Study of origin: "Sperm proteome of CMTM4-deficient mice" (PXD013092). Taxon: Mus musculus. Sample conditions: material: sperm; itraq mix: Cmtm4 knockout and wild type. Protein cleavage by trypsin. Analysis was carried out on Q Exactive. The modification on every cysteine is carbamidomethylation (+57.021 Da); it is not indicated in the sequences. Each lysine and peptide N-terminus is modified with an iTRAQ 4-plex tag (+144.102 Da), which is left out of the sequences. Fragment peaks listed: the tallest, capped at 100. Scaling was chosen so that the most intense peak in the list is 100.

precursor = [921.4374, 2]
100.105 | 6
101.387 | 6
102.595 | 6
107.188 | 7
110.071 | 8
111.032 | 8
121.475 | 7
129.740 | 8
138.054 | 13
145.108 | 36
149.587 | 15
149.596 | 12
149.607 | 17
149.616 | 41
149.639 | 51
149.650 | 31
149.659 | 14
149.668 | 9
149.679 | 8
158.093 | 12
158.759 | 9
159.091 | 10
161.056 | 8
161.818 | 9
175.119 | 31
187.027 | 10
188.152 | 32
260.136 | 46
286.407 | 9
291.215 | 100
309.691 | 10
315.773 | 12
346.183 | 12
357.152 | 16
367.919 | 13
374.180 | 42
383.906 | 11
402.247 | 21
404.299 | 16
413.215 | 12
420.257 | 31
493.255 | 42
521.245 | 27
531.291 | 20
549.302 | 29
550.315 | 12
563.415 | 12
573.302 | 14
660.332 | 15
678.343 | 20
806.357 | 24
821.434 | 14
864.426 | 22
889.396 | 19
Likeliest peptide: DNFGGGNTAWEEEK
Estimated confidence: fairly confident, 90%
Formula: C74[13C]6H116N20[15N]2O28
Theoretical neutral mass: 1840.8471 Da
Cleavages seen: 9 of 13
Peak identities: 291.215 y1 | 420.257 y2 | 549.302 y3 | 678.343 y4 | 864.426 y5 | 260.136 b1 | 374.180 b2 | 521.245 b3 | 806.357 b7 | 402.247 y2-H2O | 531.291 y3-H2O | 660.332 y4-H2O | 357.152 b2-NH3 | 889.396 b8-H2O | 346.183 a2 | 493.255 a3 | 159.091 immonium W | 145.108 cleaved tag